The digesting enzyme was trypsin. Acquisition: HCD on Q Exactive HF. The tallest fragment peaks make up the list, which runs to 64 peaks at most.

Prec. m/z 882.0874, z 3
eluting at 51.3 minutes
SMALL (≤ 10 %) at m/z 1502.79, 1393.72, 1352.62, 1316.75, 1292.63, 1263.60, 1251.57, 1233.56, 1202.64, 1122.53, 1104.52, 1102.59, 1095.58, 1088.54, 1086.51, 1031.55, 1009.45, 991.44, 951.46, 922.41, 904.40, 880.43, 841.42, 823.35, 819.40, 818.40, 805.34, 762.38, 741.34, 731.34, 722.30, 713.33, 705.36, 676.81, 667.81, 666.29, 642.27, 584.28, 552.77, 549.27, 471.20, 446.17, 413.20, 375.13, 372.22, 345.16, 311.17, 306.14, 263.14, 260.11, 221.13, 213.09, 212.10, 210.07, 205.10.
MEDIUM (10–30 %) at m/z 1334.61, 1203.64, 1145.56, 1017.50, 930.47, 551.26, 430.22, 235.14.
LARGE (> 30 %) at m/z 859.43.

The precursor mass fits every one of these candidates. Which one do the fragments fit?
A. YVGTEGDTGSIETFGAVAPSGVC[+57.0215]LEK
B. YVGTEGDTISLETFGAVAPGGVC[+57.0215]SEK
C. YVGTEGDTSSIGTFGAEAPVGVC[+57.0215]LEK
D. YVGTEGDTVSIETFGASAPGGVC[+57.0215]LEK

Which one? D, YVGTEGDTVSIETFGASAPGGVC[+57.0215]LEK. For the b and y ions, the match counts are 5 for A, 4 for B, 5 for C and 19 for D.

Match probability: 0.99
Fragment matches: 205.10 [int(FG)], 212.10 [int(PGG)], 235.14 [a2], 263.14 [b2], 306.14 [int(TFG)], 311.17 [int(PGGV)], 430.22 [y8^2+], 471.20 [int(PGGVC[+57.0215])], 549.27 [y4], 584.28 [int(PGGVC[+57.0215]L)], 705.36 [y6], 722.30 [b7], 762.38 [y7], 805.34 [b8-H2O], 818.40 [y16^2+], 823.35 [b8], 841.42 [y8-H2O], 859.43 [y8], 904.40 [b9-H2O], 922.41 [b9], 930.47 [y9], 991.44 [b10-H2O], 1009.45 [b10], 1017.50 [y10], 1088.54 [y11], 1104.52 [b11-H2O], 1122.53 [b11], 1145.56 [y12], 1233.56 [b12-H2O], 1251.57 [b12], 1292.63 [y13], 1334.61 [b13-H2O], 1352.62 [b13]
Probably co-isolated: MQDAITAVINSADVQGK/2 at m/z 880.95, with 260.11 [b2], 375.13 [b3], 446.17 [b4], 731.34 [b7], 1202.64 [y12]